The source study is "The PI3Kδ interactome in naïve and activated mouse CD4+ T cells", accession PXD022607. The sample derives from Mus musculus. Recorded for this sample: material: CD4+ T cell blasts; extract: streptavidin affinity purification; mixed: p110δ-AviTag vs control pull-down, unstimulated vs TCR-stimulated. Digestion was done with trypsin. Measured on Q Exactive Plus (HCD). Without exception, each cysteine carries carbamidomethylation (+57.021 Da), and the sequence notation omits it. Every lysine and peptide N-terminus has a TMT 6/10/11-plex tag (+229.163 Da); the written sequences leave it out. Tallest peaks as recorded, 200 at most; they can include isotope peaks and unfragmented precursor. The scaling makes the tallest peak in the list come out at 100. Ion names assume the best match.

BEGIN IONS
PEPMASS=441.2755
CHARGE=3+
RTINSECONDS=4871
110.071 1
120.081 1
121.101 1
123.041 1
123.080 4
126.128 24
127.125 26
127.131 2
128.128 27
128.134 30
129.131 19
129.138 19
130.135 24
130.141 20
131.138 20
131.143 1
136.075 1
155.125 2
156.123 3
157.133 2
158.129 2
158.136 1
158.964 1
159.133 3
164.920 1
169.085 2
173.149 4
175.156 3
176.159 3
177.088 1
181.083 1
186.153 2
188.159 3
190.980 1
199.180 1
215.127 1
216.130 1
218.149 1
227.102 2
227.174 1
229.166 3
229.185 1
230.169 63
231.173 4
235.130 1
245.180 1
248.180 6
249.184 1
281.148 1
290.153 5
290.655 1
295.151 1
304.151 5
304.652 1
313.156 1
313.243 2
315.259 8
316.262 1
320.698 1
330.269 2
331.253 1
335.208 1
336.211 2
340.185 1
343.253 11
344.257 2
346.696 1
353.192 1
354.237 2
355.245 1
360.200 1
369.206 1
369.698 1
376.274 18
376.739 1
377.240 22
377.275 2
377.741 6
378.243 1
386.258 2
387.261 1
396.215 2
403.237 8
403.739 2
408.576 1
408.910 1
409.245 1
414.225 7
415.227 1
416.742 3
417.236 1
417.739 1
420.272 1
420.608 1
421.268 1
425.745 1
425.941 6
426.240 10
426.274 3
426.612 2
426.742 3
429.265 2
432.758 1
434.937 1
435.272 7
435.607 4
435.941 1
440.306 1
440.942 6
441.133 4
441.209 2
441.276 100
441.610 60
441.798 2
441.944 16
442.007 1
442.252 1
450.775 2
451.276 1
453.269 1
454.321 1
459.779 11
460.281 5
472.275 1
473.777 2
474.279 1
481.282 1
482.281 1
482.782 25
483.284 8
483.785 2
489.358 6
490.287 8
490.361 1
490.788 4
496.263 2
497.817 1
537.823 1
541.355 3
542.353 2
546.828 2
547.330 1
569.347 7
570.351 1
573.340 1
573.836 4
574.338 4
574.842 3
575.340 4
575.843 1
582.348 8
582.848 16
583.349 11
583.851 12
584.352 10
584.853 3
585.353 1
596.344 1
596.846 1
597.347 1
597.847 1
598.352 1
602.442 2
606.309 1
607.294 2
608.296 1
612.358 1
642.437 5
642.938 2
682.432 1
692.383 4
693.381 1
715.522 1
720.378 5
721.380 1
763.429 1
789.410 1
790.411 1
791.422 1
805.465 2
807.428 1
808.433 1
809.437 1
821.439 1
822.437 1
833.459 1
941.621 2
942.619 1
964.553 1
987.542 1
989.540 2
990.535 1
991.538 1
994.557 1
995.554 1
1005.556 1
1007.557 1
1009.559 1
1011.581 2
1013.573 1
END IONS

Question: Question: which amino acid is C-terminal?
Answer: The residue is lysine (K).

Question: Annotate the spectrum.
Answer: 376.274 (y1); 489.358 (y2); 245.180 (y2^2); 602.442 (y3); 343.253 (b1); 490.287 (b2); 720.378 (b4); 833.459 (b5); 481.282 (y6-H2O^2); 472.275 (b2-H2O); 315.259 (a1); 692.383 (a4); 805.465 (a5); 435.272 (precursor-H2O^3); 441.276 (precursor^3); 230.169 (whole tag); 126.128 (tag reporter); 127.125 (tag reporter); 127.131 (tag reporter); 128.128 (tag reporter); 128.134 (tag reporter); 129.131 (tag reporter); 129.138 (tag reporter); 130.135 (tag reporter); 130.141 (tag reporter); 131.138 (tag reporter); 131.143 (tag reporter); 231.173 (whole tag 13C); 316.262 (a1 13C); 344.257 (b1 13C); 377.275 (y1 13C); 435.607 (precursor-H2O^3 13C); 435.941 (precursor-H2O^3 13C2); 441.610 (precursor^3 13C); 441.944 (precursor^3 13C2); 490.361 (y2 13C); 693.381 (a4 13C); 721.380 (b4 13C)

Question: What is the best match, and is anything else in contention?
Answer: LM(ox)TELLK
Estimated confidence: 0.99